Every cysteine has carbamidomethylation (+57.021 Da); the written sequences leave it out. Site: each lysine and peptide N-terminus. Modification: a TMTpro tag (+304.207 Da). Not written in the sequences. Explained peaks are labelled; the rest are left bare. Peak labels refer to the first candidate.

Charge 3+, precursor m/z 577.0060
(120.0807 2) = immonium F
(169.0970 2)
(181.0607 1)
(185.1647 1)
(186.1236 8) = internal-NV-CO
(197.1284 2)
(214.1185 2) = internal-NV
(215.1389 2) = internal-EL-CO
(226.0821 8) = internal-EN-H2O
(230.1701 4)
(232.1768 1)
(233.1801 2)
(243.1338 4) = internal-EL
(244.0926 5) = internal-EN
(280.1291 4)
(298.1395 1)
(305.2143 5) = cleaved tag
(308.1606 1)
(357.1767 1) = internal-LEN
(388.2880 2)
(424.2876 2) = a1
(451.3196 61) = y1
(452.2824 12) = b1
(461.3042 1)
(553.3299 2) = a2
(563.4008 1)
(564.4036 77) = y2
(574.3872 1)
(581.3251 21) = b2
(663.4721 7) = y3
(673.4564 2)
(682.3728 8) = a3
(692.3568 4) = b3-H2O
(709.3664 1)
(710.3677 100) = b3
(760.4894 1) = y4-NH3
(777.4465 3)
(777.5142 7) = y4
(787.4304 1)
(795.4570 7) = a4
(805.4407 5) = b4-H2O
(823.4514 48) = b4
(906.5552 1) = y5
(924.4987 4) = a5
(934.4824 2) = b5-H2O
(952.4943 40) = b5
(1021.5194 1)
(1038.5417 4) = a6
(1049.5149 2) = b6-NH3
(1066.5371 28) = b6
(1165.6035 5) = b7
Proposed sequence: FEELENVLK
Assignment confidence: 99%
Mods: only the fixed ones | Molecular formula: C67[13C]14H131N13[15N]4O23 | Calculated monoisotopic mass: 1727.9955 Da | Share of listed intensity explained: 93% | Bonds covered: 8 of 8 | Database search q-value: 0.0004 | Residues whose order the peaks leave open: none

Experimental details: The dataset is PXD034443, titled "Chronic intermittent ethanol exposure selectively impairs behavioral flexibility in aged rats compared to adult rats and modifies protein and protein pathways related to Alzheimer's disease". Sample organism: Rattus norvegicus. The proteins were cleaved with trypsin. The spectra were recorded on Q Exactive HF.